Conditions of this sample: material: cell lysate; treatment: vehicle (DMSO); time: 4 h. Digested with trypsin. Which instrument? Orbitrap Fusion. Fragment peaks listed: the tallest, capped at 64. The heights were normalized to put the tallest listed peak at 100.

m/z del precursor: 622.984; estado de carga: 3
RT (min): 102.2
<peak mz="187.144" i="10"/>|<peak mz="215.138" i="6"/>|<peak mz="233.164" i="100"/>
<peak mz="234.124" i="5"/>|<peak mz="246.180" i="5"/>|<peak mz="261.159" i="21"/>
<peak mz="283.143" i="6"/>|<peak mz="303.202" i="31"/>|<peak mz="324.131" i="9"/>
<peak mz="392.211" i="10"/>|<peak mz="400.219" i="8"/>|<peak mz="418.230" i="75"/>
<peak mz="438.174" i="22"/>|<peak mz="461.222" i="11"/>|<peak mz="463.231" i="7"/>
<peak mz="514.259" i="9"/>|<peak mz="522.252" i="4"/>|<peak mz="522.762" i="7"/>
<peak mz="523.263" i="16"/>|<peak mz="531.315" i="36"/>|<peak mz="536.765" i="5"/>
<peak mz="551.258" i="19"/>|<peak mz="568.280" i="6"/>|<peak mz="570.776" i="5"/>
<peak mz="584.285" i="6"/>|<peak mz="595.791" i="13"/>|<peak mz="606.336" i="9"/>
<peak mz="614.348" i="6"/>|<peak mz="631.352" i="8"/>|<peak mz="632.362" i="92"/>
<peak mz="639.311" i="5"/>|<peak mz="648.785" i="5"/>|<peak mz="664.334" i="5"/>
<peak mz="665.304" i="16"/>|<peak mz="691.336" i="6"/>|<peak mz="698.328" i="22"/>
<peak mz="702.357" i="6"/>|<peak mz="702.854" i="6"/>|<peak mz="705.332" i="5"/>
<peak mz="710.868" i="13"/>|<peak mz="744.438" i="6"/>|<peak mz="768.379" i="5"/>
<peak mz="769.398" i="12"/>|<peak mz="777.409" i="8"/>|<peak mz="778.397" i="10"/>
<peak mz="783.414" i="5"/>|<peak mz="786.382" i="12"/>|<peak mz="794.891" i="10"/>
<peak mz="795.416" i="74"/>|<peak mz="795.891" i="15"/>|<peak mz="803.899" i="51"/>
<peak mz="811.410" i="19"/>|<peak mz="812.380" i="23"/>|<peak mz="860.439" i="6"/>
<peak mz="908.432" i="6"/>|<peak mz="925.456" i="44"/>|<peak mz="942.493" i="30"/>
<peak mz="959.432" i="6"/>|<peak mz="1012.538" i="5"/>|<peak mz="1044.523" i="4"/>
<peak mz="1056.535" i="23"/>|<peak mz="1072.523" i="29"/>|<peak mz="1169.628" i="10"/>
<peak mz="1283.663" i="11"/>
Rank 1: FIADHNINFYTIDGVK (confidence 99%)
Modifications: none; Monoisotopic mass: 1865.9312 Da; Explained intensity: 70%; Cleavages seen: 14 of 15; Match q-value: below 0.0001
Fragment ions:
| m/z | ion |
|---|---|
| 246.180 | y(2) +VK |
| 303.202 | y(3) +G |
| 418.230 | y(4) +D |
| 531.315 | y(5) +I |
| 632.362 | y(6) +T |
| 942.493 | y(8) +FY |
| 1056.535 | y(9) +N |
| 1169.628 | y(10) +I |
| 1283.663 | y(11) +N |
| 710.868 | y(12) 2+ +H |
| 768.379 | y(13) 2+ +D |
| 803.899 | y(14) 2+ +A |
| 860.439 | y(15) 2+ +I |
| 261.159 | b(2) +FI |
| 584.285 | b(5) +ADH |
| 698.328 | b(6) +N |
| 811.410 | b(7) +I |
| 925.456 | b(8) +N |
| 463.231 | b(8) 2+ |
| 1072.523 | b(9) +F |
| 536.765 | b(9) 2+ |
| 400.219 | y(4)-H2O |
| 614.348 | y(6)-H2O |
| 777.409 | y(7)-H2O |
| 778.397 | y(7)-NH3 |
| 702.357 | y(12)-NH3 2+ |
| 794.891 | y(14)-H2O 2+ |
| 908.432 | b(8)-NH3 |
| 233.164 | a(2) |
| 783.414 | a(7) |
| 1044.523 | a(9) |
| 187.144 | TI-CO internal |
| 215.138 | TI internal |
| 324.131 | ADH internal |
| 438.174 | ADHN internal |
| 702.854 | y(12)-NH3 2+ 13C |